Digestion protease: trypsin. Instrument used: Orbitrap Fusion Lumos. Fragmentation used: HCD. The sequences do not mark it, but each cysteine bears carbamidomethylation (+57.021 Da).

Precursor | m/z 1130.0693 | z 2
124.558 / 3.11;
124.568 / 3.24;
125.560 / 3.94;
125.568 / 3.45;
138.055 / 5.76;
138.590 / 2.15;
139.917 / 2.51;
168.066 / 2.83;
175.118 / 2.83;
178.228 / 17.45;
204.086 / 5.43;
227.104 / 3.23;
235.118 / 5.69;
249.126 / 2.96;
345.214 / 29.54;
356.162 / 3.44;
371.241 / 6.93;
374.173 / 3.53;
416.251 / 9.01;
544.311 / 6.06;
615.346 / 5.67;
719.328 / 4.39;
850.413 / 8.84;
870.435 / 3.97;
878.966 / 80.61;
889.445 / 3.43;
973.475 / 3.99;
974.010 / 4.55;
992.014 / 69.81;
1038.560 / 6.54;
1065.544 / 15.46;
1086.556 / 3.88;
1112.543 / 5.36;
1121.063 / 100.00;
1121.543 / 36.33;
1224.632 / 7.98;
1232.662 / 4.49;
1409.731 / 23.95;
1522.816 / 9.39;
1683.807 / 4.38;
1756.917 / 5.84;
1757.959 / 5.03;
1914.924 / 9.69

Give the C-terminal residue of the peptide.
Lysine, written K.

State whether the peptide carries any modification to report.
No.

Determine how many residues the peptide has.
20 residues.

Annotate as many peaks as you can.
227.104 = internal PE, 235.118 = internal PH, 249.126 = a(2), 345.214 = y(3), 356.162 = b(3)-18, 374.173 = b(3), 416.251 = y(4), 544.311 = y(6), 615.346 = y(7), 850.413 = b(7), 878.966 = y(16)^2, 992.014 = y(18)^2, 1038.560 = y(10), 1065.544 = y(19)^2, 1121.063 = parent-18^2, 1121.543 = parent-17^2, 1224.632 = y(11), 1409.731 = y(13), 1522.816 = y(14), 1756.917 = y(16), 1914.924 = b(17)

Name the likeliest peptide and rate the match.
EFPEPHLGQWYFIAGAAPTK
Match confidence: very strong

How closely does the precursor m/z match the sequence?
The error is +3.5 ppm, given a calculated m/z of 1130.0653.

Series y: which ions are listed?
y3, y4, y6, y7, y10, y11, y13, y14, y16, y18 and y19.

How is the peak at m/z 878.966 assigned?
What appears at m/z 878.966 is y(16)^2, namely the last 16 residues (PHLGQWYFIAGAAPTK), charge 2+.

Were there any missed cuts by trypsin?
None present.